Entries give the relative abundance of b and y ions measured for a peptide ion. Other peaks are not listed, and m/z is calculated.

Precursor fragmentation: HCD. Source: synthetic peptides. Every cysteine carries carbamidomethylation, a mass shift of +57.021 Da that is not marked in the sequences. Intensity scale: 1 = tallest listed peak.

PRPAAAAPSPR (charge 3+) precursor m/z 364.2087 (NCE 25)
456.257;1.00 "y4"
564.325;0.74 "b6"
228.632;0.46 "y4 2+"
493.288;0.24 "b5"
497.283;0.23 "y10 2+"
635.362;0.20 "b7"
282.666;0.17 "b6 2+"
359.204;0.13 "y3"
527.294;0.10 "y5"
272.172;0.09 "y2"
318.185;0.07 "b7 2+"
247.148;0.05 "b5 2+"
254.161;0.04 "b2"
175.119;0.04 "y1"
598.331;0.03 "y6"
422.251;0.03 "b4"
264.150;0.03 "y5 2+"
211.629;0.01 "b4 2+"
669.368;0.01 "y7"
819.447;0.01 "b9"

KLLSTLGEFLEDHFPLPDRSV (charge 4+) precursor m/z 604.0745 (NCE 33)
573.299;1.00 "y5"
783.436;0.46 "y7"
712.862;0.28 "y12 2+"
815.927;0.25 "b14 2+"
786.396;0.24 "y13 2+"
287.153;0.23 "y5 2+"
543.350;0.22 "b5"
742.393;0.21 "b13 2+"
842.498;0.17 "b8"
879.428;0.17 "y15 2+"
656.320;0.15 "y11 2+"
361.219;0.11 "y3"
656.434;0.09 "b6"
930.504;0.08 "y8"
989.567;0.07 "b9"
476.246;0.07 "y4"
355.270;0.06 "b3"
534.285;0.06 "y9 2+"
591.799;0.06 "y10 2+"
686.383;0.04 "y6"
850.918;0.04 "y14 2+"
118.086;0.03 "y1"
442.302;0.02 "b4"
242.186;0.02 "b2"
1067.563;0.02 "y9"
392.222;0.02 "y7 2+"
864.454;0.02 "b15 2+"
421.753;0.01 "b8 2+"
1346.720;0.01 "b12"
205.118;0.01 "y2"
920.996;0.01 "b16 2+"
357.231;0.01 "b7 2+"
465.756;0.01 "y8 2+"
1311.633;0.01 "y11"
328.721;0.01 "b6 2+"

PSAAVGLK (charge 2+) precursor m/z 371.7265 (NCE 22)
645.393;1.00 "y7"
558.361;0.47 "y6"
185.092;0.20 "b2"
147.113;0.16 "y1"
487.324;0.09 "y5"
317.218;0.08 "y3"
483.256;0.07 "b6"
327.166;0.05 "b4"
416.287;0.05 "y4"
256.129;0.04 "b3"
426.235;0.03 "b5"
596.340;0.03 "b7"
260.197;0.03 "y2"

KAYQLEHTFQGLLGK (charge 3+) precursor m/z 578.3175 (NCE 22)
802.925;1.00 "y14 2+"
767.407;0.50 "y13 2+"
435.727;0.37 "b7 2+"
486.251;0.31 "b8 2+"
863.499;0.26 "y8"
762.451;0.25 "y7"
204.134;0.23 "y2"
765.409;0.22 "b13 2+"
708.867;0.21 "b12 2+"
500.782;0.19 "y9 2+"
793.920;0.17 "b14 2+"
733.388;0.15 "b6"
615.382;0.14 "y6"
559.785;0.13 "b9 2+"
147.113;0.12 "y1"
623.814;0.11 "b10 2+"
652.325;0.10 "b11 2+"
317.218;0.10 "y3"
685.875;0.09 "y12 2+"
870.447;0.09 "b7"
432.253;0.08 "y8 2+"
487.324;0.07 "y5"
200.139;0.07 "b2"
621.846;0.06 "y11 2+"
565.304;0.06 "y10 2+"
1000.557;0.05 "y9"
604.345;0.05 "b5"
491.261;0.03 "b4"
363.203;0.02 "b3"
381.729;0.02 "y7 2+"

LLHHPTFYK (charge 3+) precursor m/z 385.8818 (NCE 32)
655.345;1.00 "y5"
251.150;0.91 "b4 2+"
310.176;0.69 "y2"
147.113;0.59 "y1"
558.292;0.49 "y4"
364.234;0.38 "b3"
457.245;0.38 "y3"
465.235;0.35 "y7 2+"
396.706;0.26 "y6 2+"
792.404;0.25 "y6"
227.175;0.09 "b2"
501.293;0.09 "b4"
521.777;0.05 "y8 2+"
350.200;0.03 "b6 2+"
699.394;0.02 "b6"
846.462;0.01 "b7"
929.463;0.01 "y7"
423.735;0.01 "b7 2+"

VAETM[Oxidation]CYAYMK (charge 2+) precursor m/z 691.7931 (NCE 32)
171.113;1.00 "b2"
147.113;0.68 "y1"
835.348;0.39 "y6"
1083.431;0.35 "y8"
278.153;0.32 "y2"
441.217;0.26 "y3"
300.155;0.26 "b3"
982.383;0.25 "y7"
675.317;0.22 "y5"
512.254;0.21 "y4"
1212.473;0.15 "y9"
1283.510;0.14 "y10"
491.695;0.10 "y7 2+"
542.219;0.10 "y8 2+"
401.203;0.08 "b4"

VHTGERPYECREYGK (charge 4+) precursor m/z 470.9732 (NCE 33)
548.919;1.00 "y13 3+"
237.135;0.57 "b2"
406.690;0.25 "y6 2+"
772.352;0.24 "y12 2+"
594.606;0.20 "y14 3+"
515.237;0.18 "y12 3+"
470.735;0.17 "b8 2+"
601.269;0.15 "y9 2+"
822.875;0.15 "y13 2+"
147.113;0.14 "y1"
204.134;0.12 "y2"
578.927;0.08 "b14 3+"
367.198;0.07 "y3"
496.230;0.04 "y11 3+"
496.240;0.04 "y4"
338.182;0.03 "b3"
535.257;0.03 "b9 2+"
743.841;0.03 "y11 2+"
679.320;0.03 "y10 2+"
453.215;0.03 "y10 3+"
401.182;0.03 "y9 3+"
812.372;0.02 "y6"
615.272;0.02 "b10 2+"
340.677;0.02 "b6 2+"
941.415;0.02 "y7"
1201.531;0.02 "y9"
462.551;0.01 "b11 3+"
652.341;0.01 "y5"

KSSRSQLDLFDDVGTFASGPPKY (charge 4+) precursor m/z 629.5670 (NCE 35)
182.081;1.00 "y1"
696.841;1.00 "b12 2+"
504.282;0.44 "y4"
648.335;0.41 "y6"
719.372;0.35 "y7"
508.280;0.30 "b9 2+"
561.303;0.22 "y5"
639.328;0.21 "b11 2+"
451.738;0.16 "b8 2+"
581.814;0.16 "b10 2+"
746.376;0.16 "b13 2+"
562.293;0.15 "y11 2+"
407.229;0.14 "y3"
825.410;0.14 "b15 2+"
866.441;0.12 "y8"
774.886;0.12 "b14 2+"
310.176;0.11 "y2"
1024.510;0.09 "y10"
1006.490;0.09 "b19 2+"
902.469;0.08 "b8"
252.644;0.06 "y4 2+"
787.442;0.05 "b7"
674.358;0.04 "b6"
1015.553;0.04 "b9"
967.488;0.03 "y9"
898.944;0.02 "b16 2+"
324.671;0.02 "y6 2+"
738.367;0.02 "y20 3+"
281.155;0.02 "y5 2+"
433.724;0.02 "y8 2+"
394.225;0.02 "b7 2+"
484.248;0.01 "y9 2+"
464.897;0.01 "b12 3+"

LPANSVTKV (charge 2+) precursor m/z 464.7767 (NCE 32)
408.235;1.00 "y8 2+"
718.409;0.33 "y7"
815.462;0.24 "y8"
647.372;0.20 "y6"
347.229;0.15 "y3"
246.181;0.14 "y2"
211.144;0.10 "b2"
533.329;0.07 "y5"
118.086;0.05 "y1"
446.297;0.04 "y4"
683.372;0.03 "b7"
282.181;0.03 "b3"
396.224;0.03 "b4"
483.256;0.02 "b5"
582.325;0.02 "b6"
811.467;0.01 "b8"

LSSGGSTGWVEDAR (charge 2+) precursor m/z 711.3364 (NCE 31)
832.395;1.00 "y7"
933.442;0.67 "y8"
246.156;0.66 "y2"
589.294;0.58 "y5"
1221.549;0.52 "y12"
1134.517;0.47 "y11"
490.226;0.44 "y4"
775.373;0.41 "y6"
1077.496;0.38 "y10"
1020.474;0.36 "y9"
201.123;0.36 "b2"
175.119;0.30 "y1"
833.379;0.28 "b9"
1308.582;0.22 "y13"
611.278;0.16 "y12 2+"
361.183;0.12 "y3"
402.198;0.06 "b5"

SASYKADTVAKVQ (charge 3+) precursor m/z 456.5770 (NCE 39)
147.076;1.00 "y1"
159.076;0.99 "b2"
246.145;0.93 "y2"
445.277;0.87 "y4"
374.240;0.58 "y3"
544.345;0.13 "y5"
246.108;0.12 "b3"
831.457;0.11 "y8"
480.280;0.09 "y9 2+"
645.393;0.07 "y6"
723.331;0.07 "b7"
760.420;0.06 "y7"
608.304;0.05 "b6"
537.267;0.03 "b5"
959.552;0.03 "y9"
824.378;0.03 "b8"
409.172;0.02 "b4"
272.676;0.02 "y5 2+"
462.227;0.01 "b9 2+"

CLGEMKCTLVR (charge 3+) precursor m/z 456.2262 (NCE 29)
547.278;1.00 "y9 2+"
648.350;0.71 "y5"
454.246;0.34 "y7 2+"
488.319;0.29 "y4"
603.820;0.22 "y10 2+"
776.445;0.20 "y6"
175.119;0.18 "y1"
388.726;0.18 "y6 2+"
387.271;0.11 "y3"
274.122;0.11 "b2"
907.485;0.10 "y7"
274.187;0.09 "y2"
331.143;0.06 "b3"
460.186;0.06 "b4"
324.679;0.03 "y5 2+"